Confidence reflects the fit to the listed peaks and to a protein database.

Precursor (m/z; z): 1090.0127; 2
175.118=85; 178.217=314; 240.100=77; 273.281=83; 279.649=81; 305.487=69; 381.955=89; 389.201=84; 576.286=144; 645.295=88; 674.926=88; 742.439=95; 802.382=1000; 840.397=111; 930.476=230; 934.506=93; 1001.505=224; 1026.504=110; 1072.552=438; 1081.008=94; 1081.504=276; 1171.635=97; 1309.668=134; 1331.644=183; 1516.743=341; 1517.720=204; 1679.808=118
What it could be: {"ELEQYGQC[Carbamidomethyl]VAAKPESWQR": 0.99}
Elemental formula: C94H143N27O31S
Theoretical neutral mass: 2178.0164 Da
Precursor mass error: -2.5 ppm
Explained intensity: 69%
Backbone bonds with an ion: 10 of 17
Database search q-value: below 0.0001
Protein: Coiled-coil-helix-coiled-coil-helix domain-containing protein 5 (CHCHD5, Q9BSY4)
Protein positions: 15-32
Peak annotations: 175.118 (y1); 576.286 (y4); 645.295 (b5-H2O); 802.382 (y6); 840.397 (y14^2); 930.476 (y7); 1001.505 (y8); 1072.552 (y9); 1081.008 (p-H2O^2); 1081.504 (p-NH3^2); 1171.635 (y10); 1331.644 (y11); 1516.743 (y13); 1679.808 (y14)

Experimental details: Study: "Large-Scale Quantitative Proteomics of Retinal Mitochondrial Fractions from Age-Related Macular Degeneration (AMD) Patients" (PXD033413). Species of origin: Homo sapiens. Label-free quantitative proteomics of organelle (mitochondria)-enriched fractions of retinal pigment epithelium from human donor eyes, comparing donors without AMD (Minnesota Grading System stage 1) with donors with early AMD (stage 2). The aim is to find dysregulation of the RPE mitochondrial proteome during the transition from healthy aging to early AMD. Recorded for this sample: material: retinal pigment epithelium, organelle-enriched fraction; clinical group: no AMD (Minnesota Grading System stage 1). Peptides were produced with trypsin as the protease. Instrument | Orbitrap Fusion Lumos.